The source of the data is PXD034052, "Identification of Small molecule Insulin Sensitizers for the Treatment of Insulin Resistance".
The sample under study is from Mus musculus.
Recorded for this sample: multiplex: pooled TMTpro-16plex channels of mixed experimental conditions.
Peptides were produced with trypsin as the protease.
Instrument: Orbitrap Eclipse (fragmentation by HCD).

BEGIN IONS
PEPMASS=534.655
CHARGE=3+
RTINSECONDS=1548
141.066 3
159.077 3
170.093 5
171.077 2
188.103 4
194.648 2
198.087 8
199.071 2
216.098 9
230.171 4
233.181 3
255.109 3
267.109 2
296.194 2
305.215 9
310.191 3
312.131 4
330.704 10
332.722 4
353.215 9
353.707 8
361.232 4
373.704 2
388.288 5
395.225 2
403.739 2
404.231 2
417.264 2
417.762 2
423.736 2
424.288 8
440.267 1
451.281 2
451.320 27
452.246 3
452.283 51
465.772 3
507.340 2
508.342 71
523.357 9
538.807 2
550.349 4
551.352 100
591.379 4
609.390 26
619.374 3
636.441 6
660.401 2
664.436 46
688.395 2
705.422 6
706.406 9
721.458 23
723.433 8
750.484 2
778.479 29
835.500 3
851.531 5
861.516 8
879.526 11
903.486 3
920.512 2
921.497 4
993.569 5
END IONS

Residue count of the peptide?
A total of 10 residues.

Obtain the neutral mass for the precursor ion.
Multiplying (m/z − 1.00728) by 3 gives a neutral mass of 1600.943 Da.

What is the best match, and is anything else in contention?
(+304.21)-FVIGGTNTGK(+304.21) (confident)

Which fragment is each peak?
551.35 -> b2, 508.34 -> y2, 452.28 -> b1, 664.44 -> b3, 778.48 -> b5, 451.32 -> y1, 609.39 -> y3, 721.46 -> b4, 879.53 -> b6, 523.36 -> a2, 706.41 -> y4-17, 216.10 -> int. TN, 305.22 -> cleaved tag, 353.22 -> y4-18^2, 723.43 -> y4, 424.29 -> a1, 353.71 -> y4-17^2, 861.52 -> b6-18, 198.09 -> int. TN-18, 705.42 -> y4-18, 636.44 -> a3, 851.53 -> a6, 993.57 -> b7, 591.38 -> y3-18, 188.10 -> int. TN-28, 921.50 -> y7-17, 159.08 -> int. GT, 141.07 -> int. GT-18, 920.51 -> y7-18, 296.19 -> y3-18^2, 404.23 -> y5-17^2, 750.48 -> a5, 403.74 -> y5-18^2

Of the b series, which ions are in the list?
b1, b2, b3, b4, b5, b6 and b7.

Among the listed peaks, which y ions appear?
y1, y2, y3 and y4.

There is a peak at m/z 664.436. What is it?
Peak at m/z 664.436, assigned b3: the first 3 residues (FVI), charge 1+.